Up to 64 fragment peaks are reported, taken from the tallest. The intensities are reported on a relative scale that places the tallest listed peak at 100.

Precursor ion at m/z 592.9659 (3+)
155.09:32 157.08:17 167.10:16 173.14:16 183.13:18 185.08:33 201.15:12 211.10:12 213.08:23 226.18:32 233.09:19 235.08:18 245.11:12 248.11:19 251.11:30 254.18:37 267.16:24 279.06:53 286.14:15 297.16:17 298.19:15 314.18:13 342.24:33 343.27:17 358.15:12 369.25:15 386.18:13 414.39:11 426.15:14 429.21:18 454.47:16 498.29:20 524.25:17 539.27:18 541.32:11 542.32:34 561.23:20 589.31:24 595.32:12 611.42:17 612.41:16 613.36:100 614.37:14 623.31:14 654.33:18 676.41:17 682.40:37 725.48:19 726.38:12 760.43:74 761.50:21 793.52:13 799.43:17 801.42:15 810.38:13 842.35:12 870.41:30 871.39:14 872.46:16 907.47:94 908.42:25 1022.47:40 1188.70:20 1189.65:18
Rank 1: SC(cam)FGHPLAPQALEDVK(+8) [0.99]
Calculated monoisotopic mass: 1775.8756 Da; Precursor mass error: +0.1 ppm; Matched intensity: 36%; Backbone bonds with an ion: 11 of 15; From protein: Mitochondrial Rho GTPase 2 (RHOT2, Q8IXI1); Protein positions: 215-230; Precursor neutral mass: 1775.876 Da; Stretches of unproven order: S1-C2, F3-H5, P6-L7
Matched peaks: 155.09: y1 | 254.18: y2 | 369.25: y3 | 185.08: y3++ | 498.29: y4 | 611.42: y5 | 682.40: y6 | 810.38: y7 | 907.47: y8 | 454.47: y8++ | 1188.70: y11 | 595.32: y11++ | 248.11: b2 | 589.31: b5 | 799.43: b7 | 870.41: b8 | 539.27: b10-H2O++ | 561.23: a5 | 871.39: b8 isotope | 908.42: y8 isotope | 1189.65: y11 isotope

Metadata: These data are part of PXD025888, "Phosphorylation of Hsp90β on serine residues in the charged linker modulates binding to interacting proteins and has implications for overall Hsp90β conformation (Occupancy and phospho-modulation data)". The sample comes from Homo sapiens. Mass spectrometer: Orbitrap Fusion. Low-resolution MS/MS; allow 0.5 m/z on fragment masses.